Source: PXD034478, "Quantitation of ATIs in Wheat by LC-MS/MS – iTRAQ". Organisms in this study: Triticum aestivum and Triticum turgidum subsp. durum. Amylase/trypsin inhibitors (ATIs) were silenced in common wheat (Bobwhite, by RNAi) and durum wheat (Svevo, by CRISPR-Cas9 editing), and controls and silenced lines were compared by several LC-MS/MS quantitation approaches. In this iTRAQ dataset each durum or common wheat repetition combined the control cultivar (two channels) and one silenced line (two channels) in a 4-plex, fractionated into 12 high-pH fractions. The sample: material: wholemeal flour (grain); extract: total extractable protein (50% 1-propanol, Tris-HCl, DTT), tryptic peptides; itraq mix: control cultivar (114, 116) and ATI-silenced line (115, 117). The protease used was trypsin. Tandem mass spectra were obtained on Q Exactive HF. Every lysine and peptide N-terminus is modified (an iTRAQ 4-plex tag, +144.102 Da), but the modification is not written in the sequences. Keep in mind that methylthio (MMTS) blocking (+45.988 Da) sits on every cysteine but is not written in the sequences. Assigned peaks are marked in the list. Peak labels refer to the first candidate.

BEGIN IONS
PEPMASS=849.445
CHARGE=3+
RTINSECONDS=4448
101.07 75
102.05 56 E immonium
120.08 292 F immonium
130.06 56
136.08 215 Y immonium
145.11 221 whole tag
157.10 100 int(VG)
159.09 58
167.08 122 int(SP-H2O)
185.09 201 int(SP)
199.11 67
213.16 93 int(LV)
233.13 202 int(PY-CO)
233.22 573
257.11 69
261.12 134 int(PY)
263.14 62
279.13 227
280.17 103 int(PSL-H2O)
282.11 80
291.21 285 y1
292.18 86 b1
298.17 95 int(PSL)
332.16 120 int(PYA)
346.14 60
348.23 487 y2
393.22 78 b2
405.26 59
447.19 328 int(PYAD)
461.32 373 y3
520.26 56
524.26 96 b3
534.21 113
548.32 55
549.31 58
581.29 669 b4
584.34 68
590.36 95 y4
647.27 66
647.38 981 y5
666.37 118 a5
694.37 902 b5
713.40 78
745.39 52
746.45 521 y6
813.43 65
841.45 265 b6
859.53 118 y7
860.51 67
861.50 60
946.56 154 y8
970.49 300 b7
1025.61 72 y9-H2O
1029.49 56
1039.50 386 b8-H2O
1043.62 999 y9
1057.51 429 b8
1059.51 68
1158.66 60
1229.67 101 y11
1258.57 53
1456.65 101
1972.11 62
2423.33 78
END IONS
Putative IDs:
  FTMGLFESPYADPSLVGELGK (confident)
Modified residues: only the fixed ones
Formula: C112[13C]6H180N24[15N]2O34S
Calculated mass: 2545.3018 Da
Intensity explained: 79%
Neutral mass: 2545.313 Da